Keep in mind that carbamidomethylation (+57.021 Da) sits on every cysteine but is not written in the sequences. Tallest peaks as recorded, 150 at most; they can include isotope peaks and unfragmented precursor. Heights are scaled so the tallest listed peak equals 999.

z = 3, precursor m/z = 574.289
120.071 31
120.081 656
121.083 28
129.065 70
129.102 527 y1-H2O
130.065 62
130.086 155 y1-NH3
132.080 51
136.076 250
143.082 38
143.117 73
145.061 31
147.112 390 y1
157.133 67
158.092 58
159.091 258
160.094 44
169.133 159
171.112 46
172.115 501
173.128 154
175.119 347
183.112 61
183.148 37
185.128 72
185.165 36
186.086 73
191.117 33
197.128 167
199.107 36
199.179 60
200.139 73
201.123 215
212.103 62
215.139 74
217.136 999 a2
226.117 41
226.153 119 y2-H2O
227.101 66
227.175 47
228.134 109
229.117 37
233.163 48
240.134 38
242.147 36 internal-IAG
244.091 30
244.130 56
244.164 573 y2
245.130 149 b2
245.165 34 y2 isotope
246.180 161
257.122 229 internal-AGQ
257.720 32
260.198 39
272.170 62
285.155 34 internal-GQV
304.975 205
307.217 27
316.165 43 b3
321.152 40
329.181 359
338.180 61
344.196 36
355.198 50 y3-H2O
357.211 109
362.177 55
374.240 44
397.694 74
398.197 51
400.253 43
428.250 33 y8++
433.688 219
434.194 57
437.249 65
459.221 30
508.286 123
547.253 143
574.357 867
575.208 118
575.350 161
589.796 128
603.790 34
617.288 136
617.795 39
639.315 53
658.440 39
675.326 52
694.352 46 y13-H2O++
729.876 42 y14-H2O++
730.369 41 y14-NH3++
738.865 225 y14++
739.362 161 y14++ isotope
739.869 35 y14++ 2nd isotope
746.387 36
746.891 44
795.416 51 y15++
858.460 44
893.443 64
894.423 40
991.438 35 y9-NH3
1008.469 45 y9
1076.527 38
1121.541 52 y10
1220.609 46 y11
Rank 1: MIAGQVLDINLAAEPK plus a calcium ion in place of two protons (+37.947 Da), site not determined
Probability correct: 90%
Could also be: -
Protein: Heterogeneous nuclear ribonucleoproteins C1/C2 (Hnrnpc, Q9Z204); Residues: 74-89

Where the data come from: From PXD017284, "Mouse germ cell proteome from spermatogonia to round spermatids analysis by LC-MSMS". Species of origin: Mus musculus. The sample: material: male germ cells; fraction: fraction 3. The protease here was trypsin. MS/MS on Q Exactive HF, fragmentation by HCD.